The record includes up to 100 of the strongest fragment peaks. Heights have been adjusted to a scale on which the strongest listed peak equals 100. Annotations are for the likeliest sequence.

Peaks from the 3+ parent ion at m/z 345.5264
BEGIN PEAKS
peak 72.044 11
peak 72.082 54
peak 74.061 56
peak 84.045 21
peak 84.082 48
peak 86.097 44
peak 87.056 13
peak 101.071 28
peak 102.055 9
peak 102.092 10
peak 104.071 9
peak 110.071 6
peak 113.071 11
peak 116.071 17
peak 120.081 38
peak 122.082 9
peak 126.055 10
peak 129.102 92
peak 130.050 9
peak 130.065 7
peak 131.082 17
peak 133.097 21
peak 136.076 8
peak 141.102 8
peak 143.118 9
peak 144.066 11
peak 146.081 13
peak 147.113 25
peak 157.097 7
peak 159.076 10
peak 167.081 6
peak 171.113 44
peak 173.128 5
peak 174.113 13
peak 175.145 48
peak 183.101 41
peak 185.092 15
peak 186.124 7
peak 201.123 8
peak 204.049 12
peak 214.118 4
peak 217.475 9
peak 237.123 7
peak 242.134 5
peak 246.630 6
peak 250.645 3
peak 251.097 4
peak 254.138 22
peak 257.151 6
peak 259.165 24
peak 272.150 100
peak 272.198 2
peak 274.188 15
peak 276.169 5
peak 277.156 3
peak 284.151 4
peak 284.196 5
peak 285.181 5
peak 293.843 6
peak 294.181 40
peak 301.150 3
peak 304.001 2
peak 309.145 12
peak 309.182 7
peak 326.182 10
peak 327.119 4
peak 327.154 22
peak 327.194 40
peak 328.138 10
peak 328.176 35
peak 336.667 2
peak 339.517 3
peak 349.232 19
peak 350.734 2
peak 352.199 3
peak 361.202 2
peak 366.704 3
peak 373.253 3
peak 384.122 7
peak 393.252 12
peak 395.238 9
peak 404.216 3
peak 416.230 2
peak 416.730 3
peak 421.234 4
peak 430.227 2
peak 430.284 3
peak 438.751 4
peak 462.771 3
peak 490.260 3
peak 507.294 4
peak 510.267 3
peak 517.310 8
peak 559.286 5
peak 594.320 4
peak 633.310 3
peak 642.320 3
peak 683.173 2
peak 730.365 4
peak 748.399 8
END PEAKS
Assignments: {"y1": 147.113, "y1++": 74.061, "y2": 294.181, "y3": 393.252, "y4": 507.294, "y5": 594.320, "y7": 748.399, "y8++": 438.751, "b2": 159.076, "b7": 642.320, "y1-H2O": 129.102, "y2-H2O": 276.169, "y2-NH3": 277.156, "y4-NH3": 490.260, "b4-H2O": 326.182, "b6-H2O": 510.267, "a2": 131.082, "int. SNV": 301.150, "V immonium": 72.082, "K-NH3 immonium": 84.082, "N immonium": 87.056, "F immonium": 120.081}
Putative IDs:
- GTKGPSNVFK - 0.99
Elemental formula: C46H75N13O14
Monoisotopic mass: 1033.5556 Da
Protein's organism: Homo sapiens
Order taken from the database: G1-T2, G4-P5

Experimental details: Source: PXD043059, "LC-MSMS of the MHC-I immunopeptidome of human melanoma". The specimen is from Homo sapiens. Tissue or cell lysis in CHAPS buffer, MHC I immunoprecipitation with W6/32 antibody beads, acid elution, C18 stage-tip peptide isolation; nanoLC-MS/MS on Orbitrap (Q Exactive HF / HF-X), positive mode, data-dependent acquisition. Protease digestion: not performed.